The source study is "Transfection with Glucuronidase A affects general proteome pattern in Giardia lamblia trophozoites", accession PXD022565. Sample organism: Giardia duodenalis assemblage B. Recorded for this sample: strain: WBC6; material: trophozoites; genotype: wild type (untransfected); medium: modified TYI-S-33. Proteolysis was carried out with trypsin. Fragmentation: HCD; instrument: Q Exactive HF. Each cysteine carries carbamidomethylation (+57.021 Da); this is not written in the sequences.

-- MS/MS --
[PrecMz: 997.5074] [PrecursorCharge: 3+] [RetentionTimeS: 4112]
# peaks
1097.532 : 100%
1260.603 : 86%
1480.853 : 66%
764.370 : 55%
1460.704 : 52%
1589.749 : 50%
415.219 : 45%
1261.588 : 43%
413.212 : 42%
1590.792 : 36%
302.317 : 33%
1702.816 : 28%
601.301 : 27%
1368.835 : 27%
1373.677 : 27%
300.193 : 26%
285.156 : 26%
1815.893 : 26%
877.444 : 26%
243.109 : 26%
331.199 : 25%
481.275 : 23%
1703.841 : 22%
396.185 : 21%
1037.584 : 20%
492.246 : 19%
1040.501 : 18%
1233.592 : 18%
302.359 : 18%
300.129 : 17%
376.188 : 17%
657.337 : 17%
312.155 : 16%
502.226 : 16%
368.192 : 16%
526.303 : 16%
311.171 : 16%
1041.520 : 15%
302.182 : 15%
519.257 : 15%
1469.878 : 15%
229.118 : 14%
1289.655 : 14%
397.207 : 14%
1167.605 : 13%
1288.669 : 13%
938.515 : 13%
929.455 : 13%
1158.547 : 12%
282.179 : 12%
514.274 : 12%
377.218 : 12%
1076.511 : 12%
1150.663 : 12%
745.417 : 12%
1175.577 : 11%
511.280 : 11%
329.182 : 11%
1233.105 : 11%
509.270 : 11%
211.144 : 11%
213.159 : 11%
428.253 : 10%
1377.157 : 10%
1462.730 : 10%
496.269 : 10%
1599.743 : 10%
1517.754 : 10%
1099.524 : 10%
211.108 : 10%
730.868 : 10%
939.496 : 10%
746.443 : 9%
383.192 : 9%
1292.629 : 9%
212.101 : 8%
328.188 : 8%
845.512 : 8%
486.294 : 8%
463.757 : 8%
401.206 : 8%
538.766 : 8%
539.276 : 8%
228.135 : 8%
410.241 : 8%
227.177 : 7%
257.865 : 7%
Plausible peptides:
- LGNQLMGSQFVLLESLYGYIYSHTTR (near certain)
Mods: none
Molecular formula: C136H208N34O40S
Theoretical neutral mass: 2989.5008 Da
Matched intensity: 49%
Cleavages seen: 19 of 25
Stretches of unproven order: L1-N3, G7-Q9, T24-R26
Fragment matches: y9 = 1097.53, y10 = 1260.60, y6 = 764.37, y12 = 1460.70, y13 = 1589.75, b4 = 413.21, y14 = 1702.82, y5 = 601.30, y11 = 1373.68, b3 = 285.16, y15 = 1815.89, y7 = 877.44, int(NQ) = 243.11, b4-17 = 396.19, y8 = 1040.50, int(GNQ) = 300.13, b6 = 657.34, b5 = 526.30, y22^2 = 1289.66, y20^2 = 1167.61, b12 = 1288.67, b9 = 929.46, b11-17 = 1158.55, y4 = 514.27, y3 = 377.22, b10 = 1076.51, b11 = 1175.58, y21^2 = 1233.11, b5-17 = 509.27, int(VL) = 213.16, y4-18 = 496.27, y12^2 = 730.87